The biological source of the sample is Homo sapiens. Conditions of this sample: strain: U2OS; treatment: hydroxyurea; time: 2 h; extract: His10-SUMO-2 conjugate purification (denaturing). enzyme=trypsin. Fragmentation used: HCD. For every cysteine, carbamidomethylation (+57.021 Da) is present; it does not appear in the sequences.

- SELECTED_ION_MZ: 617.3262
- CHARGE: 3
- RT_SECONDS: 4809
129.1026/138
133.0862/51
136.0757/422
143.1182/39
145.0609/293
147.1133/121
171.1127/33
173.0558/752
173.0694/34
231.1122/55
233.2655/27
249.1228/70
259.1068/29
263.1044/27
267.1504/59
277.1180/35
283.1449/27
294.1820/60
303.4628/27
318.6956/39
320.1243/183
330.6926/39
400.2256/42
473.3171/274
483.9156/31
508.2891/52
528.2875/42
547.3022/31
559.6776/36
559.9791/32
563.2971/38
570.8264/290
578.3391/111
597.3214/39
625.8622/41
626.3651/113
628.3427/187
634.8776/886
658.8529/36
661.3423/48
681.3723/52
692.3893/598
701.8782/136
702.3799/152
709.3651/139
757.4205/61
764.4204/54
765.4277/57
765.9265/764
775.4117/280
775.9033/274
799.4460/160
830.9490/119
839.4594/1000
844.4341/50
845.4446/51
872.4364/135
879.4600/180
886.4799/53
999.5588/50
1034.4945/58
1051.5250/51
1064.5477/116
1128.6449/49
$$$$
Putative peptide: [Carbamyl]-EFFDLRLSYYGLRK
Estimated probability: 0.99
Chemical formula: C87H128N22O23
Calculated monoisotopic mass: 1848.9523 Da
Error: +2.4 ppm
Cleavages seen: 11 of 13
Source protein: DNA topoisomerase 2-beta (TOP2B, Q02880)
Stretches of unproven order: G11-R13
Peak assignments:
147.1133 y1
473.3171 y4
318.6956 y5²⁺
799.4460 y6
400.2256 y6²⁺
886.4799 y7
999.5588 y8
578.3391 y9²⁺
634.8776 y10²⁺
692.3893 y11²⁺
765.9265 y12²⁺
839.4594 y13²⁺
559.9791 y13³⁺
173.0558 b1
320.1243 b2
1051.5250 b8
129.1026 y1-H2O
626.3651 y10-NH3²⁺
830.9490 y13-NH3²⁺
1034.4945 b8-NH3
145.0609 a1
143.1182 int(GL-CO)
171.1127 int(GL)
263.1044 int(FD)
136.0757 Y immonium